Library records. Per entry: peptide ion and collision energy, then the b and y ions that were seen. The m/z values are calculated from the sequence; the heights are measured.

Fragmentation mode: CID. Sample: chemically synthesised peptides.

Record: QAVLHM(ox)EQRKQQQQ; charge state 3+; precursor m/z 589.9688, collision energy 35
200.103: 0.031 b2+
275.135: 0.017 y2+
275.161: 0.017 b5++
299.171: 0.070 b3+
330.177: 0.001 y5++
403.194: 0.013 y3+
408.228: 0.010 y6++
412.255: 0.015 b4+
413.200: 0.016 b7++
472.257: 0.668 y7++
477.229: 0.002 b8++
531.252: 0.060 y4+
536.778: 0.092 y8++
549.314: 0.017 b5+
555.280: 0.022 b9++
610.296: 0.437 y9++
619.327: 0.012 b10++
659.347: 0.020 y5+
678.826: 0.988 y10++
683.356: 0.031 b11++
696.350: 0.005 b6+
735.368: 0.708 y11++
747.386: 0.050 b12++
784.902: 1.000 y12++
811.415: 0.121 b13++
815.448: 0.003 y6+
820.420: 0.060 y13++
825.392: 0.033 b7+
943.507: 0.005 y7+
953.451: 0.003 b8+
1072.549: 0.006 y8+

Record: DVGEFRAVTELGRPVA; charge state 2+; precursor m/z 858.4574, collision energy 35
272.124: 0.002 b3+
286.176: 0.012 y3+
401.167: 0.003 b4+
442.277: 0.006 y4+
471.274: 0.001 y9++
499.299: 0.021 y5+
548.235: 0.004 b5+
584.844: 0.014 y11++
609.312: 0.008 b11++
612.383: 0.090 y6+
658.378: 0.215 y12++
704.336: 0.039 b6+
715.873: 0.217 b13++
722.899: 0.015 y13++
741.425: 0.037 y7+
751.410: 0.049 y14++
764.399: 0.034 b14++
775.373: 0.012 b7+
800.944: 1.000 y15++
813.934: 0.101 b15++
842.473: 0.055 y8+
874.442: 0.021 b8+
941.541: 0.043 y9+
975.489: 0.012 b9+
1012.579: 0.074 y10+
1104.532: 0.090 b10+
1168.680: 0.002 y11+
1217.616: 0.023 b11+
1274.638: 0.016 b12+
1315.748: 0.003 y12+
1430.739: 0.005 b13+
1501.812: 0.002 y14+
1527.791: 0.001 b14+

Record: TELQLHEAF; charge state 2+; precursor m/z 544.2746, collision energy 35
166.086: 0.368 y1+
231.098: 0.485 b2+
237.123: 0.058 y2+
252.116: 0.006 y4++
344.182: 0.137 b3+
361.695: 0.041 b6++
366.166: 0.096 y3+
426.217: 0.056 b7++
429.229: 0.213 y7++
461.735: 0.635 b8++
472.240: 0.092 b4+
493.751: 0.017 y8++
503.225: 0.275 y4+
585.324: 0.094 b5+
616.309: 0.245 y5+
722.383: 0.166 b6+
744.367: 0.301 y6+
851.426: 0.103 b7+
857.452: 0.910 y7+
922.463: 1.000 b8+
986.494: 0.007 y8+

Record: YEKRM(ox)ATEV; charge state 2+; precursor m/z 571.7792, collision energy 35
247.129: 0.028 y2+
293.113: 0.171 b2+
348.177: 0.026 y3+
361.679: 0.001 y6++
398.195: 0.013 b6++
419.214: 0.008 y4+
421.208: 0.012 b3+
425.726: 1.000 y7++
448.718: 0.152 b7++
490.247: 0.264 y8++
513.240: 0.818 b8++
577.309: 0.018 b4+
722.350: 0.112 y6+
724.345: 0.026 b5+
795.382: 0.095 b6+
850.445: 0.128 y7+
896.429: 0.068 b7+
979.488: 0.008 y8+
1025.472: 0.019 b8+

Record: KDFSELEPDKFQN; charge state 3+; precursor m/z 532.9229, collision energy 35
196.102: 0.001 b3++
239.618: 0.001 b4++
244.129: 0.006 b2+
261.119: 0.005 y2+
304.140: 0.001 b5++
326.158: 0.001 y5++
360.682: 0.052 b6++
374.685: 1.000 y6++
391.198: 0.011 b3+
408.188: 0.007 y3+
425.203: 0.302 b7++
439.206: 0.027 y7++
473.729: 0.008 b8++
478.230: 0.008 b4+
495.748: 0.014 y8++
536.283: 0.001 y4+
560.269: 0.002 y9++
595.290: 0.005 b10++
603.786: 0.002 y10++
607.272: 0.091 b5+
651.310: 0.014 y5+
668.825: 0.026 b11++
677.320: 0.004 y11++
720.356: 0.091 b6+
732.854: 0.451 b12++
734.833: 0.011 y12++
748.362: 0.375 y6+
849.399: 0.344 b7+
877.405: 0.008 y7+
946.452: 0.001 b8+
1061.479: 0.001 b9+
1189.573: 0.001 b10+
1336.642: 0.001 b11+

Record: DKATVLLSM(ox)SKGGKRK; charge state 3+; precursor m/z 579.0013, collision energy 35
216.158: 0.005 y3++
244.129: 0.076 b2+
258.145: 0.007 b5++
273.180: 0.011 y5++
303.214: 0.010 y2+
315.166: 0.053 b3+
337.227: 0.012 y6++
371.229: 0.012 b7++
380.743: 0.011 y7++
416.214: 0.035 b4+
431.309: 0.013 y3+
454.261: 0.026 y8++
488.263: 0.029 b9++
488.330: 0.029 y4+
515.282: 0.125 b5+
531.779: 0.073 b10++
545.352: 0.118 y5+
554.319: 0.117 y10++
610.861: 0.118 y11++
628.366: 0.099 b6+
660.395: 0.122 y12++
673.447: 0.039 y6+
710.919: 0.680 y13++
716.895: 0.042 b14++
741.451: 0.044 b7+
746.437: 1.000 y14++
760.479: 0.024 y7+
794.946: 0.074 b15++
810.485: 0.013 y15++
828.483: 0.014 b8+
907.514: 0.002 y8+
975.518: 0.003 b9+
994.546: 0.009 y9+
1062.550: 0.007 b10+
1107.630: 0.004 y10+
1190.645: 0.005 b11+
1220.714: 0.002 y11+
1432.783: 0.001 b14+

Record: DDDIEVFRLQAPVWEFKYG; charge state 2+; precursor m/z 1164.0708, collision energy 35
346.088: 0.012 b3+
367.198: 0.039 y3+
459.172: 0.008 b4+
514.266: 0.082 y4+
552.272: 0.005 b9++
588.215: 0.031 b5+
616.301: 0.012 b10++
643.309: 0.043 y5+
651.820: 0.006 b11++
669.348: 0.008 y11++
687.283: 0.027 b6+
700.346: 0.008 b12++
747.399: 0.009 y12++
749.880: 0.011 b13++
820.933: 0.026 y13++
829.388: 0.099 y6+
834.352: 0.020 b7+
842.920: 0.034 b14++
870.467: 0.083 y14++
907.441: 0.109 b15++
928.456: 0.016 y7+
934.988: 0.053 y15++
980.976: 0.068 b16++
990.453: 0.149 b8+
991.530: 0.472 y16++
1025.509: 0.323 y8+
1045.023: 0.025 b17++
1049.044: 0.375 y17++
1096.546: 0.186 y9+
1103.537: 0.139 b9+
1106.557: 0.352 y18++
1126.555: 0.790 b18++
1224.605: 0.021 y10+
1231.595: 0.534 b10+
1302.632: 1.000 b11+
1337.689: 0.054 y11+
1399.685: 0.022 b12+
1493.790: 0.064 y12+
1498.754: 0.398 b13+
1640.858: 0.069 y13+
1684.833: 0.219 b14+
1739.927: 0.020 y14+
1813.875: 0.334 b15+
1868.969: 0.012 y15+
1960.944: 0.181 b16+
1982.053: 0.001 y16+